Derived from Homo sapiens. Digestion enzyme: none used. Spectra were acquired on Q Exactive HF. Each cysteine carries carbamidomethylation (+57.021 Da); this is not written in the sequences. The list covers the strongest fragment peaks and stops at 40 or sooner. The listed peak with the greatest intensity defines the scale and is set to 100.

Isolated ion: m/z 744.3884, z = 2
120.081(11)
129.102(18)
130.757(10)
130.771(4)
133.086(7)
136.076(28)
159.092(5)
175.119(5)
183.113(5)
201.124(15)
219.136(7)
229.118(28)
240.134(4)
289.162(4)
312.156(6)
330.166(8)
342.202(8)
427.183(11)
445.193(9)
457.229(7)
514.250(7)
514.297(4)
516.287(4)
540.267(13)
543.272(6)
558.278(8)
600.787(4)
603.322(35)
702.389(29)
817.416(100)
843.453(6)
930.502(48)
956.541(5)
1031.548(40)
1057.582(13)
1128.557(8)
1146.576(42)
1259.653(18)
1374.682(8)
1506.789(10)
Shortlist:
1. IDLDTIDVSNLNR [firm]
Mods: none; Precursor error: -0.3 ppm; Cleavages seen: 11 of 12; Protein: SUMO-activating enzyme subunit 2 (UBA2, Q9UBT2); Position in protein: 47-59; Residues whose order the peaks leave open: N10-L11
Peak assignments:
120.081(11) = unassigned
129.102(18) = unassigned
130.757(10) = unassigned
130.771(4) = unassigned
133.086(7) = unassigned
136.076(28) = unassigned
159.092(5) = unassigned
175.119(5) = y1
183.113(5) = unassigned
201.124(15) = a2
219.136(7) = unassigned
229.118(28) = b2
240.134(4) = unassigned
289.162(4) = y2
312.156(6) = int. LDT-H2O
330.166(8) = int. LDT
342.202(8) = b3
427.183(11) = unassigned
445.193(9) = int. DLDT
457.229(7) = b4
514.250(7) = unassigned
514.297(4) = unassigned
516.287(4) = y4
540.267(13) = b5-H2O
543.272(6) = unassigned
558.278(8) = b5
600.787(4) = unassigned
603.322(35) = y5
702.389(29) = y6
817.416(100) = y7
843.453(6) = unassigned
930.502(48) = y8
956.541(5) = unassigned
1031.548(40) = y9
1057.582(13) = unassigned
1128.557(8) = y10-H2O
1146.576(42) = y10
1259.653(18) = y11
1374.682(8) = y12
1506.789(10) = unassigned